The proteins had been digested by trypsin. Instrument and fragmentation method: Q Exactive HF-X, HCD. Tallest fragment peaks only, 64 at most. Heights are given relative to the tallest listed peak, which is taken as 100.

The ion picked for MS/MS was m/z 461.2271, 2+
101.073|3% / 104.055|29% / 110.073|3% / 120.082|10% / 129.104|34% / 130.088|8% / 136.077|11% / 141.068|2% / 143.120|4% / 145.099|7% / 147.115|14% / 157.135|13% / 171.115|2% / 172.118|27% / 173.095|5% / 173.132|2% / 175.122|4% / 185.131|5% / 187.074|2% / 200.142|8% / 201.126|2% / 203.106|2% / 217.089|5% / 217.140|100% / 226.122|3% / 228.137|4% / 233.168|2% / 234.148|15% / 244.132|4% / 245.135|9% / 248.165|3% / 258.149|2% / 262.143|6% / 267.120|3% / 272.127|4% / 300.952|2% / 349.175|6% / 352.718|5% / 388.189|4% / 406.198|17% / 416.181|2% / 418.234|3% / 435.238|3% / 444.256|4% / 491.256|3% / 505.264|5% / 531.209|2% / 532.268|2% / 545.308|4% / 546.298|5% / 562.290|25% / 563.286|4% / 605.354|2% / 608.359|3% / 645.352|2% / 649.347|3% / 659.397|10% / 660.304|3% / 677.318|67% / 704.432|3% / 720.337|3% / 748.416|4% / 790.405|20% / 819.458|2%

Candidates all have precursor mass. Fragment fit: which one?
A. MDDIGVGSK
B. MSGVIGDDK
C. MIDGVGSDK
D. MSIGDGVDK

Candidate C.

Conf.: 99%
Labelled peaks: 104.055 -> Imm-M, 129.104 -> y1-H2O, 130.088 -> y1-NH3, 147.115 -> y1, 217.140 -> a2, 244.132 -> y2-H2O, 245.135 -> b2, 262.143 -> y2, 272.127 -> int DGV, 349.175 -> y3, 388.189 -> y4-H2O, 406.198 -> y4, 505.264 -> y5, 562.290 -> y6, 660.304 -> b7, 677.318 -> y7, 790.405 -> y8